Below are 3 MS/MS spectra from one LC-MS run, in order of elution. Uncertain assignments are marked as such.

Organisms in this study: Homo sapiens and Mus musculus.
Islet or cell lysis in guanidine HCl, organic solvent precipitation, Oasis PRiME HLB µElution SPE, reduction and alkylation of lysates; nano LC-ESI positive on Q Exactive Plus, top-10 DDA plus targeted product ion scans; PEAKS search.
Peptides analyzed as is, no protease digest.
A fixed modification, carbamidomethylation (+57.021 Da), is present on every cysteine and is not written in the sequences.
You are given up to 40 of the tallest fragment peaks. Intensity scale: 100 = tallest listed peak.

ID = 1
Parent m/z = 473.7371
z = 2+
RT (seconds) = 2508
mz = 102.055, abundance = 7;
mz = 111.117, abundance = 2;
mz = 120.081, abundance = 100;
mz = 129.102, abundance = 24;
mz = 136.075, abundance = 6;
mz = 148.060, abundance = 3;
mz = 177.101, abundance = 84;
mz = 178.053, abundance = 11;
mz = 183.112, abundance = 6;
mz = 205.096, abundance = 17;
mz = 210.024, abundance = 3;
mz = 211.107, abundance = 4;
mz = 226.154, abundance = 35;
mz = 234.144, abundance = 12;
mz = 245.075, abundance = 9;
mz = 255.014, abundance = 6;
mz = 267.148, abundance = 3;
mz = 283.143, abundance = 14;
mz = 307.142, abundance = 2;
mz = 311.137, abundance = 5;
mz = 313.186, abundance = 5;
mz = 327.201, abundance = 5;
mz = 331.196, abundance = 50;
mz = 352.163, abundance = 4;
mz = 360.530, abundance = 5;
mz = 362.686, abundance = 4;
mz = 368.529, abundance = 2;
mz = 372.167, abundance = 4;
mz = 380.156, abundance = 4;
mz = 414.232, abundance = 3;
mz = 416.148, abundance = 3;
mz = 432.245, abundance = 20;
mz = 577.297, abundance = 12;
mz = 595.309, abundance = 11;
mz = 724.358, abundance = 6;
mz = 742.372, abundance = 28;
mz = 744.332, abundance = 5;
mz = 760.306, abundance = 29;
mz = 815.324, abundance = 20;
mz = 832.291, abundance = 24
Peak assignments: y2 +KS 234.144; y3 +P 331.196; y4 +T 432.245; y5 +Y 595.309; y6 +F 742.372; b2 +GF 205.096; b3 +F 352.163; y3-H2O 313.186; y4-H2O 414.232; y5-H2O 577.297; y6-H2O 724.358; y6-H2O²⁺ 362.686; a2 177.101; PK internal 226.154; FY-CO internal 283.143; FY internal 311.137; TPK internal 327.201; immonium F 120.081; immonium Y 136.075
Proposed peptide: GFFYTPKS, probable
Calculated mass: 945.4596 Da
Taxon: Mus musculus

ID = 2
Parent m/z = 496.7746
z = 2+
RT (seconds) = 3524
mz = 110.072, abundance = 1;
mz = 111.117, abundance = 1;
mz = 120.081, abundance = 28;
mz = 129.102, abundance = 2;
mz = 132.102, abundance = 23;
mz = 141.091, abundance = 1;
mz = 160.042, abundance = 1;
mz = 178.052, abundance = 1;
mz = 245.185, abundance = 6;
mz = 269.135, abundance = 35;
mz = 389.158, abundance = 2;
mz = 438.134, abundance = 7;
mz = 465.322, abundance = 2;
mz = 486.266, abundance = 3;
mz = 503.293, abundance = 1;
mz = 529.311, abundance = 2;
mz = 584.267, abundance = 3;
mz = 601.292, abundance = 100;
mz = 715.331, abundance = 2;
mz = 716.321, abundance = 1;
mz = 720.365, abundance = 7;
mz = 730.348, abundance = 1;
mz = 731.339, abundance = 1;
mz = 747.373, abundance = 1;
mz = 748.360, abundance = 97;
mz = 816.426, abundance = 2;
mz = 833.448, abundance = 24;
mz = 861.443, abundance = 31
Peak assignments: y1 +L 132.102; y2 +L 245.185; b4 486.266; b5 +D 601.292; b6 +F 748.360; b7 +L 861.443; b5-NH3 584.267; b6-H2O 730.348; b6-NH3 731.339; a6 720.365; a7 833.448; immonium F 120.081
Proposed peptide: RESLDFLL, probable
Calculated mass: 991.5338 Da
Taxon: Mus musculus

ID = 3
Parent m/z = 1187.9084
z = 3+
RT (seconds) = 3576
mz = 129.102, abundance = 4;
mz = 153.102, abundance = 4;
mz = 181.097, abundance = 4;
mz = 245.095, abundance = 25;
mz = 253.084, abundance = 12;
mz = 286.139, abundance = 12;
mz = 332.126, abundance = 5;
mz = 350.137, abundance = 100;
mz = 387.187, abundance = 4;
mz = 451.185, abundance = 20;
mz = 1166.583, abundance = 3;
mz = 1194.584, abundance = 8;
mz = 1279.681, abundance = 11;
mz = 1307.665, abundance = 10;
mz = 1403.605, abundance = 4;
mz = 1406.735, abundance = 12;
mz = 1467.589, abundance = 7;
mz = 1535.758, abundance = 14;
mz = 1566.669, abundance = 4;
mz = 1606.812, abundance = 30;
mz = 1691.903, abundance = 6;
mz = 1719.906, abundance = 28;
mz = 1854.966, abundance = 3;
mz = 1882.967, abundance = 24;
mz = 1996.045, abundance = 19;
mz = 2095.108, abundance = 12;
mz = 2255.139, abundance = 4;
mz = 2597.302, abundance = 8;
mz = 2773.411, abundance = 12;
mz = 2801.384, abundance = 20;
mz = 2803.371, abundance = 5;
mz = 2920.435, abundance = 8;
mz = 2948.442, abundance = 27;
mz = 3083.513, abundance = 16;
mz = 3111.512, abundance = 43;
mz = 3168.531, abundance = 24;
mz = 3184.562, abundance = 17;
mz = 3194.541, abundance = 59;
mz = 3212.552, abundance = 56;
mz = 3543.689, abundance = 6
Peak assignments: -
Proposed peptide: no reliable match